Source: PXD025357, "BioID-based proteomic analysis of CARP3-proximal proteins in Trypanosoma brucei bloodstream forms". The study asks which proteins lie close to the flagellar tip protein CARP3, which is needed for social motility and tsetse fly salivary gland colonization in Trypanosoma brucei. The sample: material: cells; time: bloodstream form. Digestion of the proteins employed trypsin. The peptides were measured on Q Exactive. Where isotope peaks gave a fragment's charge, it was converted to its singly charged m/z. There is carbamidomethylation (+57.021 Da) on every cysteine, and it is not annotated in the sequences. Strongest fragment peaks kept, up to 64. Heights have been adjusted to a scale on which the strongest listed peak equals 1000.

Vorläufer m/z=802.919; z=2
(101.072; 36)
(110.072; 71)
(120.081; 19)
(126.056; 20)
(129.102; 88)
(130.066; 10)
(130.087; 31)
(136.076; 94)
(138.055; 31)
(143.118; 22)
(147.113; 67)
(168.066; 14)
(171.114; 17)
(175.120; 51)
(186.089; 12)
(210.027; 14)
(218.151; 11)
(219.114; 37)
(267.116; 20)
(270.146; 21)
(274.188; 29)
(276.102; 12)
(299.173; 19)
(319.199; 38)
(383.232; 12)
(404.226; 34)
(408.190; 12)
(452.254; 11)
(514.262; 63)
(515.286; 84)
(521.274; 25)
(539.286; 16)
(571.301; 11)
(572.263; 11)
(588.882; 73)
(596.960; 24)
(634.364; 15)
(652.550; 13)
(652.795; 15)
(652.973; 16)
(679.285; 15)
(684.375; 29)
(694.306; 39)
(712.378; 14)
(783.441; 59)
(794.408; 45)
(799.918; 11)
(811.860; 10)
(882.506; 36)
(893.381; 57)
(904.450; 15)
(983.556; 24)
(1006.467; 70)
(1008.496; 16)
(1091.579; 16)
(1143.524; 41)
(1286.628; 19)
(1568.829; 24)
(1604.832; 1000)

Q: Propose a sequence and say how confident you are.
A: RELDAVVVTCE[Methyl]TAK (probable, 90%)

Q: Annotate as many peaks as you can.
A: 1604.832 (p+), 129.102 (y1-H2O+), 147.113 (y1+), 514.262 (b4+), 783.441 (b7+), 794.408 (p-NH3++), 319.199 (y3+), 882.506 (b8+), 130.087 (y1-NH3+), 684.375 (b6+), 983.556 (b9+), 1286.628 (b11+), 1091.579 (y10+), 904.450 (y8-NH3+), 218.151 (y2+)

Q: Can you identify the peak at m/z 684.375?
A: For m/z 684.375, the assignment is b6+: the first 6 residues (RELDAV), charge 1+.

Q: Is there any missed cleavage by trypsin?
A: Missed cleavages: 1; C-terminal to R1.